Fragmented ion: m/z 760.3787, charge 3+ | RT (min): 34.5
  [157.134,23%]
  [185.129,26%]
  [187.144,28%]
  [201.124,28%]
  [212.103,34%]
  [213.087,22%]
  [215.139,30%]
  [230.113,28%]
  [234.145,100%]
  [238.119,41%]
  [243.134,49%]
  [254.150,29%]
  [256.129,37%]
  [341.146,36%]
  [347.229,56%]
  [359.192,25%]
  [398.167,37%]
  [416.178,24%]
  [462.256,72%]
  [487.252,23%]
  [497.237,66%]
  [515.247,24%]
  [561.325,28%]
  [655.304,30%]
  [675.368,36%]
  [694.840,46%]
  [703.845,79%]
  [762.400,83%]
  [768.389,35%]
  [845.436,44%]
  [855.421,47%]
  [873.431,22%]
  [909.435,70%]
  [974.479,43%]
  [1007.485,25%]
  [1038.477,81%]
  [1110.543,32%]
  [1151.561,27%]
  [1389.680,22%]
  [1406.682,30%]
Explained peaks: 234.145 -> y2, 762.400 -> y7, 1038.477 -> y9, 703.845 -> y13++, 462.256 -> y4, 909.435 -> y8, 497.237 -> b6-H2O, 347.229 -> y3, 243.134 -> int. LE, 855.421 -> b10-H2O, 694.840 -> y13-H2O++, 845.436 -> a10, 974.479 -> y9-CH4SO, 238.119 -> int. PGT-H2O, 256.129 -> int. PGT, 398.167 -> b5-H2O, 675.368 -> y6, 341.146 -> b4-H2O, 768.389 -> b9-H2O, 212.103 -> b3-H2O, 1110.543 -> b13-H2O, 655.304 -> b8-H2O, 215.139 -> int. TL, 1406.682 -> y13, 561.325 -> y5, 187.144 -> int. TL-CO, 230.113 -> b3, 201.124 -> int. LS, 1151.561 -> y10, 359.192 -> int. GTLS, 515.247 -> b6, 416.178 -> b5, 487.252 -> a6, 873.431 -> b10
Putative peptide: AGTEGVGTLSPGTLEM[+15.9949]SNVDLSK 99%
Calculated mass: 2278.0999 Da
Explained intensity: 91%
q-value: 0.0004
Species: Acetivibrio thermocellus
Residues the ladder does not order: A1-T3, E4-G5, G7-S10, P11-T13, S22-K23

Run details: The protease here was trypsin. The spectra come from Q Exactive, and fragmentation was by HCD.